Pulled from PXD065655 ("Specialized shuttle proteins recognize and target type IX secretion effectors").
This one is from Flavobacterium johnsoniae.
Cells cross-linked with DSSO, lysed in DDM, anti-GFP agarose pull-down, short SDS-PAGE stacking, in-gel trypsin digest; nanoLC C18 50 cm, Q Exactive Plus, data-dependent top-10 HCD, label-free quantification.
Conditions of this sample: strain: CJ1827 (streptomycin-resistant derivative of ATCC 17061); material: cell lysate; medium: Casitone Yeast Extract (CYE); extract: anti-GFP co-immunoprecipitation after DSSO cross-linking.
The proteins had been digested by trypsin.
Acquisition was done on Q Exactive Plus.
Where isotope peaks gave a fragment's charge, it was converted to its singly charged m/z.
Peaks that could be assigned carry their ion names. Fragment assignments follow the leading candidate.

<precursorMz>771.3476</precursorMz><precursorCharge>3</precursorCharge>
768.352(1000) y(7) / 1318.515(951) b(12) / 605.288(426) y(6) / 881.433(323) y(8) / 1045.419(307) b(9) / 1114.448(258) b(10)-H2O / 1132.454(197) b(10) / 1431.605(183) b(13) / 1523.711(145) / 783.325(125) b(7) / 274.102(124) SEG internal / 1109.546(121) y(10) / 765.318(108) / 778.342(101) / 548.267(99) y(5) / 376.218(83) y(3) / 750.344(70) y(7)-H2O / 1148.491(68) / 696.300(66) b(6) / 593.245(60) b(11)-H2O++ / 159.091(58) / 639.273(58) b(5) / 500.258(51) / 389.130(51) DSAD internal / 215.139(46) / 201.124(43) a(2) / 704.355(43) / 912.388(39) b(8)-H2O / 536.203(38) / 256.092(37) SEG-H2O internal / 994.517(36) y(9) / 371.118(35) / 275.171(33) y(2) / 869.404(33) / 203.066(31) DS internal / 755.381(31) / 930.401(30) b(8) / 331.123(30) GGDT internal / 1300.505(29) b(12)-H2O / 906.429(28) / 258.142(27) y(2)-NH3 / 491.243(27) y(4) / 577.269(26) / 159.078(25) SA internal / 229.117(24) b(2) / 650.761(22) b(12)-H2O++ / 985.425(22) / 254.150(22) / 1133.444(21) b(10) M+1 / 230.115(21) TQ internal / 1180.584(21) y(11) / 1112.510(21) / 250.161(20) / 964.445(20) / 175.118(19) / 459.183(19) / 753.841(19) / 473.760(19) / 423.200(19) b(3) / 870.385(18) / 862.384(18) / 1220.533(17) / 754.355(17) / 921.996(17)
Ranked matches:
  LDH(cam)SEGSFDSADLIYGGDTQK | 50%
  (cam)-LDHSEGSFDSADLIYGGDTQK | 15%
  LD(cam)HSEGSFDSADLIYGGDTQK | 5%
  anything else | 30%
Measured neutral mass: 2311.021 Da